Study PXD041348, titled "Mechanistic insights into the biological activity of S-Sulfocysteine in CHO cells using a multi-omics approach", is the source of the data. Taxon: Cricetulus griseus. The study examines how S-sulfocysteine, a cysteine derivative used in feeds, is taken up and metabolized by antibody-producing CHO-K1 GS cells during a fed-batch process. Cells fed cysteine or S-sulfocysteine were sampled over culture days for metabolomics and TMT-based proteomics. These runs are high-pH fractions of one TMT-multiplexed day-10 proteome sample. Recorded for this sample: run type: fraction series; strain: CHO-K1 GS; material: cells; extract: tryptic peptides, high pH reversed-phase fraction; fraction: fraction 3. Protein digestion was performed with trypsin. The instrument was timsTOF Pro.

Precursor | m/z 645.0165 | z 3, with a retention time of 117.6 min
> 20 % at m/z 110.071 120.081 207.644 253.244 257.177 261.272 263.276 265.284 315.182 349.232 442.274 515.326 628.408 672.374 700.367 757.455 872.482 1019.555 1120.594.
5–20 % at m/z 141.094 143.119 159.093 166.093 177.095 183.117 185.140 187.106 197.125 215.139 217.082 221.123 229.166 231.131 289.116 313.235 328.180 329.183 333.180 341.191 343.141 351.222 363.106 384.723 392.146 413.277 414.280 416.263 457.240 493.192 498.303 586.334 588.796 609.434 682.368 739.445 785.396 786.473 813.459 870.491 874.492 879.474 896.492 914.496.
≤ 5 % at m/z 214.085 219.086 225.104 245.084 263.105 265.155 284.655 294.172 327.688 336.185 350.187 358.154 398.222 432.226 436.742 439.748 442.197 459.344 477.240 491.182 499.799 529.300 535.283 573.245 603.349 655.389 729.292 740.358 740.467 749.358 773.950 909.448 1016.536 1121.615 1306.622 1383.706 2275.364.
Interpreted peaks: y4 at 416.263 | y5 at 515.326 | y6 at 628.408 | y7 at 757.455 | y8 at 872.482 | y8 2+ at 436.742 | y9 at 1019.555 | y10 at 1120.594 | b1 at 442.274 | b2 at 529.300 | b2 2+ at 265.155 | b3 at 586.334 | b4 at 700.367 | b5 at 813.459 | b6 at 914.496 | b8 2+ at 588.796 | y5-NH3 at 498.303 | y7-H2O at 739.445 | b4-H2O at 682.368 | b5-H2O 2+ at 398.222 | b6-H2O at 896.492 | a1 at 414.280 | a4 at 672.374 | IT internal at 215.139 | NIT internal at 329.183 | FDE internal at 392.146 | TFDE internal at 493.192 | imm. H at 110.071 | imm. F at 120.081
Match: (+304.21)-HSGNITFDEIVGIAR (confidence 0.99)
Modifications: a TMTpro tag on the N-terminus | Monoisotopic mass: 1932.0390 Da | Error: -5.8 ppm | Share of listed intensity explained: 45% | Cleavages seen: 11 of 14 | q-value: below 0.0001 | Precursor neutral mass: 1932.028 Da